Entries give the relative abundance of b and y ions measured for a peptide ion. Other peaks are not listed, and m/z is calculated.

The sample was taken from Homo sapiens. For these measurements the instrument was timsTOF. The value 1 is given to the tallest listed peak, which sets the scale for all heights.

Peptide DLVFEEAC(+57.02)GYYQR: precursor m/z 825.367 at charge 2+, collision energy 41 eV
	328.187,1.000 (b3+)
	466.241,0.541 (y3+)
	475.255,0.514 (b4+)
	686.326,0.365 (y5+)
	733.340,0.432 (b6+)
	804.377,0.277 (b7+)
	846.356,0.365 (y6+)
	917.393,0.459 (y7+)
	1046.436,0.372 (y8+)
	1175.479,0.209 (y9+)

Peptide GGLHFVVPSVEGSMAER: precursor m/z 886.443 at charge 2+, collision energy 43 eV
	512.262,0.780 (b5+)
	611.330,0.857 (b6+)
	650.293,0.868 (y6+)
	710.398,1.000 (b7+)
	1062.488,0.428 (y10+)
	1161.557,0.494 (y11+)
	1260.625,0.527 (y12+)

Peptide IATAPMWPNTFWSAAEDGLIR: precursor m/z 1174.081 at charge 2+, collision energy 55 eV
	357.213,0.381 (b4+)
	401.287,1.000 (y3+)
	454.266,0.164 (b5+)
	458.309,0.276 (y4+)
	573.336,0.164 (y5+)
	771.386,0.194 (b7+)
	773.415,0.433 (y7+)
	844.452,0.396 (y8+)
	931.484,0.172 (y9+)
	1117.564,0.552 (y10+)
	1576.775,0.336 (y14+)

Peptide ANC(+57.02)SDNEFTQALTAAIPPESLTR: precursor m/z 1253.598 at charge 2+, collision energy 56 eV
	276.167,0.176 (y2+)
	476.283,0.424 (y4+)
	548.177,0.584 (b5+)
	702.378,0.344 (y6+)
	791.262,0.672 (b7+)
	799.431,0.720 (y7+)
	912.515,0.952 (y8+)
	938.331,0.352 (b8+)
	983.552,1.000 (y9+)
	1054.589,0.616 (y10+)
	1155.637,0.280 (y11+)
	1167.437,0.240 (b10+)
	1238.474,0.216 (b11+)
	1268.721,0.672 (y12+)
	1351.558,0.072 (b12+)
	1523.643,0.176 (b14+)
	1568.864,0.184 (y15+)

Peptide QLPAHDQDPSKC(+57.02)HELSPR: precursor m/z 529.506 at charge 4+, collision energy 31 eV
	359.204,1.000 (y3+)
	472.288,0.829 (y4+)
	545.252,0.647 (b10++)
	557.277,0.829 (y9++)
	601.330,0.238 (y5+)
	605.803,0.381 (y10++)
	727.346,0.771 (y12++)
	738.389,0.609 (y6+)
	853.389,0.952 (y14++)
	888.908,0.400 (y15++)
	898.420,0.257 (y7+)

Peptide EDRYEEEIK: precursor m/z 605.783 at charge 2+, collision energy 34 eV
	260.197,0.212 (y2+)
	401.178,0.222 (b3+)
	518.282,0.143 (y4+)
	564.241,0.280 (b4+)
	693.284,0.126 (b5+)
	810.388,0.177 (y6+)
	822.326,0.549 (b6+)
	951.369,1.000 (b7+)
	1064.453,0.208 (b8+)

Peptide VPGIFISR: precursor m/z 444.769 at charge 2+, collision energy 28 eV
	262.151,0.173 (y2+)
	367.234,0.164 (b4+)
	375.235,0.585 (y3+)
	522.303,0.349 (y4+)
	635.388,0.387 (y5+)
	692.409,1.000 (y6+)
	789.462,0.318 (y7+)

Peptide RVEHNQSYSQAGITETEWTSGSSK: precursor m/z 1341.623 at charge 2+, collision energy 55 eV
	566.278,1.000 (y6+)
	636.321,0.302 (b5+)
	764.380,0.709 (b6+)
	1014.475,0.768 (b8+)
	1101.507,0.640 (b9+)
	1357.624,0.546 (b12+)

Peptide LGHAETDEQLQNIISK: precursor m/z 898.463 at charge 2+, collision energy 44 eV
	308.172,1.000 (b3+)
	347.229,0.558 (y3+)
	379.209,0.229 (b4+)
	508.251,0.647 (b5+)
	574.356,0.492 (y5+)
	609.299,0.082 (b6+)
	702.414,0.656 (y6+)
	724.326,0.410 (b7+)
	815.499,0.517 (y7+)
	853.369,0.410 (b8+)
	981.427,0.418 (b9+)
	1094.511,0.385 (b10+)
	1187.627,0.336 (y10+)
	1449.697,0.410 (b13+)
	1488.754,0.344 (y13+)

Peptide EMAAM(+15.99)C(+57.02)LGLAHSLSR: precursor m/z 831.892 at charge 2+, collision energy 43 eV
	332.127,0.410 (b3+)
	375.235,0.574 (y3+)
	403.165,0.443 (b4+)
	462.267,0.492 (y4+)
	550.200,0.172 (b5+)
	599.326,0.410 (y5+)
	670.363,0.434 (y6+)
	783.447,0.377 (y7+)
	840.469,1.000 (y8+)
	880.336,0.582 (b8+)
	953.553,0.426 (y9+)
	1064.457,0.746 (b10+)
	1113.583,0.353 (y10+)
	1260.619,0.074 (y11+)

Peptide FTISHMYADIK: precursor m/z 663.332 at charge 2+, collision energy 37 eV
	260.197,0.500 (y2+)
	375.224,0.451 (y3+)
	446.261,0.402 (y4+)
	586.298,0.721 (b5+)
	609.324,1.000 (y5+)
	717.339,0.385 (b6+)
	740.365,0.598 (y6+)
	877.424,0.328 (y7+)
	880.402,0.451 (b7+)
	951.439,0.295 (b8+)
	964.456,0.590 (y8+)
	1066.466,0.246 (b9+)
	1077.540,0.164 (y9+)
	1179.550,0.074 (b10+)